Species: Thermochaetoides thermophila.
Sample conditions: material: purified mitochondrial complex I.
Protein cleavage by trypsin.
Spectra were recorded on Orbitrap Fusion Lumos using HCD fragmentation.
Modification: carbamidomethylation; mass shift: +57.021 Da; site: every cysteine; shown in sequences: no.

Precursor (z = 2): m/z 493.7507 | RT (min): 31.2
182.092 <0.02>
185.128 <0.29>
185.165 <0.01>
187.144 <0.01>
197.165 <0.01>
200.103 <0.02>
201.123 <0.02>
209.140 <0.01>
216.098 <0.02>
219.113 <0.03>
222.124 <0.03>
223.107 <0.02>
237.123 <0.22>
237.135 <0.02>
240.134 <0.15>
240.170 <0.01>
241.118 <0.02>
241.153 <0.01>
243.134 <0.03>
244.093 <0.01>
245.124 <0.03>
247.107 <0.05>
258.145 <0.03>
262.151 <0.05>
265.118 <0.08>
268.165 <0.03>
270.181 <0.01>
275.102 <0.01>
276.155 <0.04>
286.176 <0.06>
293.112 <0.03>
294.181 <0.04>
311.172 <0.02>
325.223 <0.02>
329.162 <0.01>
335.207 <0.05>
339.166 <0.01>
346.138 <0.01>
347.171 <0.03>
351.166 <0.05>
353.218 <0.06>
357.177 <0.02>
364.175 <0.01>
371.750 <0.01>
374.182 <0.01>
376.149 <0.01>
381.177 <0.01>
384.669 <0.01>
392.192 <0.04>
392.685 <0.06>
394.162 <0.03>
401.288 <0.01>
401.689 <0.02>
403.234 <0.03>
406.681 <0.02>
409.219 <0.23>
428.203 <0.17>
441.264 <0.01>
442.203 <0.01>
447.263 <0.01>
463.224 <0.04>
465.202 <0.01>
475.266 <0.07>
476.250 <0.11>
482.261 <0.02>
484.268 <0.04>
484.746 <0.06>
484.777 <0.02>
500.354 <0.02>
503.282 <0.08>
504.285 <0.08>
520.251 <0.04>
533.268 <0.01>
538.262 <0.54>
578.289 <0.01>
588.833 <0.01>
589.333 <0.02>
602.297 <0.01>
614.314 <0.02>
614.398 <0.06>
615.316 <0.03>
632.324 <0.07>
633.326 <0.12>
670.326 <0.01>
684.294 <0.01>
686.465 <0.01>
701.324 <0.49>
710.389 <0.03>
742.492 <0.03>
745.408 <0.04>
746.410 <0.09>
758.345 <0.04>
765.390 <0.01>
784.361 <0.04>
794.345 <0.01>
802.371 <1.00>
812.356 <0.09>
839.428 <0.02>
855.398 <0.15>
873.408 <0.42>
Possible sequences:
1. LATYEFSR	very high
Chemical formula: C45H67N11O14; Monoisotopic mass: 985.4869 Da; Intensity explained: 66%; Bond coverage: 6 of 7; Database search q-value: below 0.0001; Neutral mass: 985.487 Da; Stretches of unproven order: S7-R8
Peak identities: 262.151: y2+ +SR; 409.219: y3+ +F; 538.262: y4+ +E; 701.324: y5+ +Y; 351.166: y5++; 802.371: y6+ +T; 401.689: y6++; 873.408: y7+ +A; 185.128: b2+ +LA; 286.176: b3+ +T; 245.124: y2-NH3+; 392.192: y3-NH3+; 520.251: y4-H2O+; 684.294: y5-NH3+; 784.361: y6-H2O+; 392.685: y6-H2O++; 855.398: y7-H2O+; 428.203: y7-H2O++; 268.165: b3-H2O+; 484.746: precursor-H2O++; 237.123: int TY-CO; 247.107: int TY-H2O; 265.118: int TY; 275.102: int YE-H2O; 293.112: int YE; 376.149: int TYE-H2O; 394.162: int TYE